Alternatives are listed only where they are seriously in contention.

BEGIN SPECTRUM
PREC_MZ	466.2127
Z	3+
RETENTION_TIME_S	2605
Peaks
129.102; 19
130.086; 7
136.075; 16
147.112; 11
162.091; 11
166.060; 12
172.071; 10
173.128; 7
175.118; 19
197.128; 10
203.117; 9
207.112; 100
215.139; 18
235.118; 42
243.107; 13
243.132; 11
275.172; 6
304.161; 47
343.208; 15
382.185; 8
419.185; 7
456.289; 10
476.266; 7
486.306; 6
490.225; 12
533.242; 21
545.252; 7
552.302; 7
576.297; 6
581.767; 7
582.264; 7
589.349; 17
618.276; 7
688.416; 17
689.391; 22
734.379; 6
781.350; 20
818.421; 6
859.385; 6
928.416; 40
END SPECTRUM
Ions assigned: immonium Y (136.08) | y1 (175.12) | a2 (207.11) | PH internal (235.12) | y2 (304.16) | FPH internal (382.19) | y3 (419.19) | y4 (490.23) | y8(2+) (533.24) | PHFY internal (545.25) | y9(2+) (581.77) | y9(2+) 13C (582.26) | y5 (618.28) | y6 (781.35) | y7 (928.42)
First choice: SFPHFYQADER, high, 99%
Modifications: none
Molecular formula: C64H85N17O19
Explained intensity: 57%
Source protein: Lysosome membrane protein 2 (SCARB2, Q14108)
Location: 338-348
Taxon: Homo sapiens
Measured neutral mass: 1395.616 Da
Cleavage: one end was not made by the enzyme
Order not fixed by the main ion series: S1-F2

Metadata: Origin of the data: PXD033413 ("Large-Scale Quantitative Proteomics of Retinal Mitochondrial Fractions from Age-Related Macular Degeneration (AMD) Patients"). Species: Homo sapiens. Experimental condition: material: retinal pigment epithelium, organelle-enriched fraction; clinical group: early AMD (Minnesota Grading System stage 2). Proteolysis: trypsin. MS used: Orbitrap Fusion Lumos.